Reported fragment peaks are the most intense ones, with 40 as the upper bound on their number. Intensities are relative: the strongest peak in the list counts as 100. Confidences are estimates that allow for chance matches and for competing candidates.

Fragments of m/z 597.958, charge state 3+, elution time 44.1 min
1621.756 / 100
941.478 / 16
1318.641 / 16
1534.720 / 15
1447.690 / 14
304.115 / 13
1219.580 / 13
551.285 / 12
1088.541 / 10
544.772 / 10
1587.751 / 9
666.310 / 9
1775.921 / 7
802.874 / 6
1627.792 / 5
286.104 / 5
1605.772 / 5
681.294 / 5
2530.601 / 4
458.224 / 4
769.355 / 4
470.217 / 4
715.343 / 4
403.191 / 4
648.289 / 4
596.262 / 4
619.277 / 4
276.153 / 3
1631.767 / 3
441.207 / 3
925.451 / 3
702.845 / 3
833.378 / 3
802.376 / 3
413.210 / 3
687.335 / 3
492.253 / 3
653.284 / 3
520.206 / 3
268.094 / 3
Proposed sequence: GLSSEVMFFKDFQEK
Estimated probability: 0.99
Other contenders: none found
Mods: none
Formula: C82H122N18O25S
Theoretical neutral mass: 1790.8549 Da
Residues whose order the peaks leave open: G1-L2, F9-K10, F12-Q13, E14-K15
Matched peaks: 276.153 [y2], 286.104 [int. SSE-H2O], 304.115 [int. SSE], 520.206 [int. DFQE], 544.772 [y8++], 551.285 [y4], 648.289 [y5-H2O], 666.310 [y5], 715.343 [y11-H2O++], 802.376 [y13-H2O++], 802.874 [y13-NH3++], 833.378 [b8-H2O], 941.478 [y7], 1088.541 [y8], 1219.580 [y9], 1318.641 [y10], 1447.690 [y11], 1534.720 [y12], 1621.756 [y13]

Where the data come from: Organism of origin: Flavobacterium johnsoniae. Digestion was done with trypsin. Acquired on timsTOF Pro.